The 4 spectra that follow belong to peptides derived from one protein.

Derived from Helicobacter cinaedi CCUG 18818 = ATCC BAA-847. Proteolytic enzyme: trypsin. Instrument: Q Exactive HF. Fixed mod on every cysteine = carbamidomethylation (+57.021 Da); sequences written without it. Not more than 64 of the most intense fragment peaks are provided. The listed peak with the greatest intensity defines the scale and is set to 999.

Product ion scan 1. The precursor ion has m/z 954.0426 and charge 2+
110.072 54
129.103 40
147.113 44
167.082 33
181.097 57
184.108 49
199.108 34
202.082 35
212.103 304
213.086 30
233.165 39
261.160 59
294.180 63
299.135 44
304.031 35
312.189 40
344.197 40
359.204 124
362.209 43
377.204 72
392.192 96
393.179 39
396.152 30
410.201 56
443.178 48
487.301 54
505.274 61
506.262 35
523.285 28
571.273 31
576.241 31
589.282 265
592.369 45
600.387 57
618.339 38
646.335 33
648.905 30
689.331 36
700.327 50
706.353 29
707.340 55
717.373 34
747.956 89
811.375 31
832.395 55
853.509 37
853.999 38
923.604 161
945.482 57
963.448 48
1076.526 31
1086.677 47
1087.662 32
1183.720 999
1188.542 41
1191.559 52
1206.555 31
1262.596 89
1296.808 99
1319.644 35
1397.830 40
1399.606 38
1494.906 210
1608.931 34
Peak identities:
359.204	y3 +PSR
487.301	y4 +K
600.387	y5 +L
923.604	y8 +PLI
1086.677	y9 +Y
1183.720	y10 +P
592.369	y10²⁺
1296.808	y11 +L
648.905	y11²⁺
1494.906	y13 +PT
747.956	y13²⁺
1608.931	y14 +N
853.509	y15²⁺ +P
202.082	b2 +NS
299.135	b3 +P
396.152	b4-NH3
706.353	b7-H2O
707.340	b7-NH3
181.097	int. PT-H2O
184.108	int. PN-CO
199.108	int. PT
212.103	int. PN
410.201	int. PNPT
523.285	int. PNPTL
Putative peptide: NSPNPTLPYPLILKPSR
Reliability: 99%
Probably co-isolated: LFTFHADICTLPDTEK (2+), giving y1 147.113, b2 261.160, b3 362.209, y3 377.204, y5 589.282, b5 646.335, b6 717.373, b7 832.395, b8 945.482, y8 963.448, y9 1076.526, y10 1191.559, b10 1206.555, y11 1262.596, b11 1319.644

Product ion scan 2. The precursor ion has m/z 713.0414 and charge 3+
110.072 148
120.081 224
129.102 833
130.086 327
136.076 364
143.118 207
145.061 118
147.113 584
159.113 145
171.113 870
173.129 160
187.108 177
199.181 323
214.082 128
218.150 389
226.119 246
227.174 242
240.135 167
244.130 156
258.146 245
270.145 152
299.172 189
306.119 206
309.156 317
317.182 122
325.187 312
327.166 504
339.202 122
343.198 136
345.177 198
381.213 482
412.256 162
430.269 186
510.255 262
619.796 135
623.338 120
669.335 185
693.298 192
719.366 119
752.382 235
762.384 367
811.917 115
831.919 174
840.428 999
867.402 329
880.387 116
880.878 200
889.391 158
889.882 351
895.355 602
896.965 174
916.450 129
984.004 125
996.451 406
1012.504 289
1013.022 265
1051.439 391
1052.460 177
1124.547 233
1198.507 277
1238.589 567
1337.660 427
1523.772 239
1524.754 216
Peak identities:
147.113	y1 +K
218.150	y2 +A
381.213	y3 +Y
510.255	y4 +E
623.338	y5 +L
752.382	y6 +E
867.402	y7 +D
996.451	y8 +E
1124.547	y9 +K
1238.589	y10 +N
619.796	y10²⁺
1337.660	y11 +V
669.335	y11²⁺
1523.772	y13 +SV
762.384	y13²⁺
811.917	y14²⁺ +V
840.428	y15²⁺ +G
896.965	y16²⁺ +I
984.004	y18²⁺ +SS
1012.504	y19²⁺ +G
171.113	b2 +LG
258.146	b3 +S
345.177	b4 +S
129.102	y1-H2O
130.086	y1-NH3
831.919	y15-NH3²⁺
240.135	b3-H2O
327.166	b4-H2O
143.118	a2
317.182	a4
145.061	int. GS
159.113	int. VS-CO
187.108	int. VS
226.119	int. GVS-H2O
244.130	int. GVS
343.198	int. GVSV
136.076	imm Y
Putative peptide: LGSSIGVSVVNKEDELEYAK
Reliability: 99%

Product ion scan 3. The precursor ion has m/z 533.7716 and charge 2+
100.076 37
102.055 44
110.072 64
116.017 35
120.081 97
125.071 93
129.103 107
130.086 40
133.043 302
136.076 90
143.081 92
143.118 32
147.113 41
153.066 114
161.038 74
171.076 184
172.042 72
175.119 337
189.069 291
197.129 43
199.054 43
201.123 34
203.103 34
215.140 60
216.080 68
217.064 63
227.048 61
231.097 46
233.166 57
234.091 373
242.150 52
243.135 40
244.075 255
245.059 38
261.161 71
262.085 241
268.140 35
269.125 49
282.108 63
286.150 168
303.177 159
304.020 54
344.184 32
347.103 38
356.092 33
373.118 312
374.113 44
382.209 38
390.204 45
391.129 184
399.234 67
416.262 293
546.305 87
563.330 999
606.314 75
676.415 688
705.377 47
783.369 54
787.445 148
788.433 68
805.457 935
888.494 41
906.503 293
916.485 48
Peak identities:
175.119	y1 +R
303.177	y2 +Q
416.262	y3 +L
563.330	y4 +F
676.415	y5 +I
805.457	y6 +E
906.503	y7 +T
262.085	b2 +CT
391.129	b3 +E
286.150	y2-NH3
399.234	y3-NH3
546.305	y4-NH3
787.445	y6-H2O
788.433	y6-NH3
888.494	y7-H2O
244.075	b2-H2O
373.118	b3-H2O
133.043	a1
234.091	a2
203.103	int. TE-CO
215.140	int. EI-CO
231.097	int. TE
233.166	int. IF-CO
242.150	int. LQ
243.135	int. EI
261.161	int. IF
344.184	int. TEI
390.204	int. EIF
102.055	imm E
120.081	imm F
Putative peptide: CTEIFLQR
Reliability: 99%

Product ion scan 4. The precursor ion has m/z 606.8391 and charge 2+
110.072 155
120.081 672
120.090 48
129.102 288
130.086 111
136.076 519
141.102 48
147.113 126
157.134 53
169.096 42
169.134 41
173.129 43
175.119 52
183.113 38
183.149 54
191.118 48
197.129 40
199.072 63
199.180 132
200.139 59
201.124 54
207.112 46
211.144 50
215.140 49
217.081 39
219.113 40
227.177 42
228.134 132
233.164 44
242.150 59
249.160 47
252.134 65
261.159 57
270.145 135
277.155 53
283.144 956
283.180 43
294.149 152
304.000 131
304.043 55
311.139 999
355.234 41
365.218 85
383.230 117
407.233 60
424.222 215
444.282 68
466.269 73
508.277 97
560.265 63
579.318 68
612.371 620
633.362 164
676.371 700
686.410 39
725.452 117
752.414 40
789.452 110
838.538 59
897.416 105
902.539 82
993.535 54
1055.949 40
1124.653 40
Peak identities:
147.113	y1 +K
294.149	y2 +M(ox)
407.233	y3 +L
508.277	y4 +T
579.318	y5 +A
676.371	y6 +P
789.452	y7 +I
902.539	y8 +L
311.139	b2 +FY
424.222	b3 +L
129.102	y1-H2O
130.086	y1-NH3
444.282	y4-CH4SO
612.371	y6-CH4SO
725.452	y7-CH4SO
838.538	y8-CH4SO
283.144	a2
141.102	int. PA-CO
169.096	int. PA
183.149	int. IP-CO
197.129	int. TL-H2O
199.180	int. LI-CO
211.144	int. IP
215.140	int. TL
227.177	int. LI
249.160	int. YL-CO
252.134	int. PAT-H2O
270.145	int. PAT
277.155	int. YL
383.230	int. IPAT
120.081	imm F
136.076	imm Y
Putative peptide: FYLIPATLM(ox)K
Reliability: 99%

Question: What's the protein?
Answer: D-alanine--D-alanine ligase (ddl, A0AAI8MLW7).

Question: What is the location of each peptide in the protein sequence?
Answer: FYLIPATLMK (44-53), CTEIFLQR (65-72), NSPNPTLPYPLILKPSR (153-169), LGSSIGVSVVNKEDELEYAK (170-189).

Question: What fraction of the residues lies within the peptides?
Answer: The covered part amounts to 55 of 345 residues (16%).